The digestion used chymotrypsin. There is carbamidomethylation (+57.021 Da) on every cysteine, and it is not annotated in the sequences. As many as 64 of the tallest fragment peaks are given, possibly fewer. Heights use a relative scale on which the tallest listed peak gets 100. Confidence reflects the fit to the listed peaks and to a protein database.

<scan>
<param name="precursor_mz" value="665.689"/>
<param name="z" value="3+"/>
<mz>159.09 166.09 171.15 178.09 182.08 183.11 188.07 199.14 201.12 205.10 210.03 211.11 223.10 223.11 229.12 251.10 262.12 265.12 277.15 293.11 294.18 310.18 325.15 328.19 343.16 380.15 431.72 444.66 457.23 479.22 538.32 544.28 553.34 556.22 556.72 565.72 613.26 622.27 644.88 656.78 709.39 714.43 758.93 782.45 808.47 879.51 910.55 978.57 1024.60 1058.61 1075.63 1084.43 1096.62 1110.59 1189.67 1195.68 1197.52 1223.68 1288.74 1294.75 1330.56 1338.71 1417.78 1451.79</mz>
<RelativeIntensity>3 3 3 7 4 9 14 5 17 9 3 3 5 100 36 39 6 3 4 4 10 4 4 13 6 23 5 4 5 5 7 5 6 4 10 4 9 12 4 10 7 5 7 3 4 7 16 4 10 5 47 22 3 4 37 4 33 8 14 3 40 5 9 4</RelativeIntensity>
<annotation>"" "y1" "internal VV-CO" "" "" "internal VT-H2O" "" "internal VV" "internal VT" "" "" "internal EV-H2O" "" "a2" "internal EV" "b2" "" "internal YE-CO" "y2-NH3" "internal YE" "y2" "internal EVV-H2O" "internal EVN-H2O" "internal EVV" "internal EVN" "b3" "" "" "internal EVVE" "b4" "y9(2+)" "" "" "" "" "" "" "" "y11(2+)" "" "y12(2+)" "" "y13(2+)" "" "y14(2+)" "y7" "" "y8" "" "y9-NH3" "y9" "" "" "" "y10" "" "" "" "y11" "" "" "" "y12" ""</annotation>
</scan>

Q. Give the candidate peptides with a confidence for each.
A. SYEVVEVNPVTRSQIKF, probability 0.99

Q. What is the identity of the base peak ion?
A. The ion a2 accounts for m/z 223.11: the first 2 residues (SY), charge 1+, minus CO.

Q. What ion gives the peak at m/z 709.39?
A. m/z 709.39 is y12(2+): the last 12 residues (EVNPVTRSQIKF), charge 2+.

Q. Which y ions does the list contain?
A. y1, y2, y7, y8, y9, y10, y11, y12, y13 and y14.

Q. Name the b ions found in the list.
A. b2, b3 and b4.